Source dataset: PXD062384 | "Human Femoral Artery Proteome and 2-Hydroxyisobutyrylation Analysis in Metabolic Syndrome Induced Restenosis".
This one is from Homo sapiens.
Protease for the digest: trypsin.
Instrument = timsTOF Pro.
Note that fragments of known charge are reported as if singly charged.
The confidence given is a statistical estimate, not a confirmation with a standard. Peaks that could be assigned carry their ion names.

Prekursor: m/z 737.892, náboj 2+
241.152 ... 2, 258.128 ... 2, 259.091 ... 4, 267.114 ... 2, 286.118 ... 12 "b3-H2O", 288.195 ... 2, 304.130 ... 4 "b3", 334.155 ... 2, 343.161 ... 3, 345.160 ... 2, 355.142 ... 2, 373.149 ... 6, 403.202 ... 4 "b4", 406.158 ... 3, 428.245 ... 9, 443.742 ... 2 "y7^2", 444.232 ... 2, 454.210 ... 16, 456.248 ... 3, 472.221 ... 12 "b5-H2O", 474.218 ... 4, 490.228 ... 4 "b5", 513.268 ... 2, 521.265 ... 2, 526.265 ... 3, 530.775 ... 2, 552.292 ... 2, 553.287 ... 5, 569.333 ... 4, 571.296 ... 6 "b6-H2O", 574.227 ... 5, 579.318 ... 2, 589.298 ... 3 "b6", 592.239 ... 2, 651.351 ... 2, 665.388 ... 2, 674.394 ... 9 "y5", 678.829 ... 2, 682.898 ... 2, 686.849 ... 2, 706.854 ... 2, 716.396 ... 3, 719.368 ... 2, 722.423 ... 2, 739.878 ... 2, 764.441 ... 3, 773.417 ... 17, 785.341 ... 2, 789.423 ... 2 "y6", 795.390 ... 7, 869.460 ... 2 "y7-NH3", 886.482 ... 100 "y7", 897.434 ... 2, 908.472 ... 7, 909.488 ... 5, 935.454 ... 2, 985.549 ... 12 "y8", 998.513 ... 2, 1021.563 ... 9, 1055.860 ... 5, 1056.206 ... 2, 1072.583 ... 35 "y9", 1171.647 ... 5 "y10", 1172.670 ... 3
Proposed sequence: CTVVSVPDSLLWR (0.99)
Modifications: none
Chemical formula: C66H107N17O19S
Matched intensity: 55%